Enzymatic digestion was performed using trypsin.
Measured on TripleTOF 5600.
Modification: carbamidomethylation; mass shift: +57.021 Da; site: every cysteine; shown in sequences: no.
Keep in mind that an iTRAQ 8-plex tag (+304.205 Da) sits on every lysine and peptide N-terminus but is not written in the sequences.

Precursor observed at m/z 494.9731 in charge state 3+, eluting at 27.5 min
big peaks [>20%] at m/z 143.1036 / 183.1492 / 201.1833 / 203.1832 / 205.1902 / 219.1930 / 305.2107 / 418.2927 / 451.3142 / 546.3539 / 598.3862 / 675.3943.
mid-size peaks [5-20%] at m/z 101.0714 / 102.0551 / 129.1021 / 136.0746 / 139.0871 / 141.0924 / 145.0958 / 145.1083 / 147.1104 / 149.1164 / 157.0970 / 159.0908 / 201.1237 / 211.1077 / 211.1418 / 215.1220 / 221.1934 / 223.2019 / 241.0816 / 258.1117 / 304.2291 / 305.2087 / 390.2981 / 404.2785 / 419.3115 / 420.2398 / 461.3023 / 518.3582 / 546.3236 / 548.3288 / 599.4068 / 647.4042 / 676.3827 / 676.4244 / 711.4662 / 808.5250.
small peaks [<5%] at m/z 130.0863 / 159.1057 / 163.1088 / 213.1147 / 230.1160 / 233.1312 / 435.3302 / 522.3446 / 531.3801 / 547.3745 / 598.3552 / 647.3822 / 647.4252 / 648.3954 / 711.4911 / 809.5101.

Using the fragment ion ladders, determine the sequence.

For precursor m/z 494.9731 and charge 3+: neutral mass 1481.897 Da.

y series, read from the C-terminus, starting from water plus a proton (19.018):
y1 451.3142: +432.2964 = K(+304.21)
y2 598.3862: +147.0720 = F
y3 711.4662: +113.0800 = L/I
y4 808.5250: +97.0588 = P
Difference between MH+ and the last y ion: 674.38 = a gap, left open

b ions: N-terminus first, starting mass one proton (1.007):
b1 418.2927: +417.2854 = L/I with the terminal +304.21
b2 546.3539: +128.0612 = Q
b3 675.3943: +129.0404 = E

Peptide match IQEPLFK; calc. mass 1481.907 Da. Note that the steps do not separate L from I.

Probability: 0.99
Annotated peaks:
101.0714 → Imm-Q
102.0551 → Imm-E
183.1492 → int(PL-CO)
211.1418 → int(PL)
305.2107 → intact tag
390.2981 → a1
418.2927 → b1
451.3142 → y1
518.3582 → a2
546.3539 → b2
598.3862 → y2
647.4042 → a3
675.3943 → b3
711.4662 → y3
808.5250 → y4